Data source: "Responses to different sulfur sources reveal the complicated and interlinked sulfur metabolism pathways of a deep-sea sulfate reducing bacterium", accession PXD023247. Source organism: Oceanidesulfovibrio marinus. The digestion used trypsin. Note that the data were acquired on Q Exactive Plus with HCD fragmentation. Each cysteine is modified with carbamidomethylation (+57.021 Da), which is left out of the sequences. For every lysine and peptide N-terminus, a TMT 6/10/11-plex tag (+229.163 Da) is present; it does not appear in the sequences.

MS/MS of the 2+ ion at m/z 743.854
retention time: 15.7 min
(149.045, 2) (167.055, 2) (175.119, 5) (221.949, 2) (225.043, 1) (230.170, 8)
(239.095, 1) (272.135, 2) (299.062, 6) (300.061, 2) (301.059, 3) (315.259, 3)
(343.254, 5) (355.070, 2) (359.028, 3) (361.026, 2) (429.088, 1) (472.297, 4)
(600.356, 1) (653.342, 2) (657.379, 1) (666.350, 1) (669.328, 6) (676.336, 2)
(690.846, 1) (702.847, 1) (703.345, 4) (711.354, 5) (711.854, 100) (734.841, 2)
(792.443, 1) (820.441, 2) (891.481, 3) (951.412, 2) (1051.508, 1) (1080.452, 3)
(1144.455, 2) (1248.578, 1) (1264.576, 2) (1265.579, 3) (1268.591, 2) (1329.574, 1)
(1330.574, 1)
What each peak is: 175.12 (y1 +R); 1144.46 (y9); 343.25 (b1 +I); 472.30 (b2 +E); 600.36 (b3 +Q); 657.38 (b4 +G); 820.44 (b5 +Y); 891.48 (b6 +A); 1051.51 (b7 +C); 272.14 (y2-NH3); 951.41 (y8-CH4SO); 1080.45 (y9-CH4SO); 315.26 (a1); 792.44 (a5); 711.85 (p-CH4SO++); 734.84 (p-H2O++); 230.17 (tag ion)
Proposed peptide: IEQGYACM[Oxidation]NR
Probability correct: 0.90
Modifications: oxidation on M8
Molecular formula: C58[13C]4H100N17[15N]O20S2
Matched intensity: 71%
Cleavages seen: 8 of 9
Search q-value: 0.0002
Source protein: phosphoglycerate mutase (2,3-diphosphoglycerate-dependent) (E8L03_11930, A0ABX6NG47)
Location: 172-181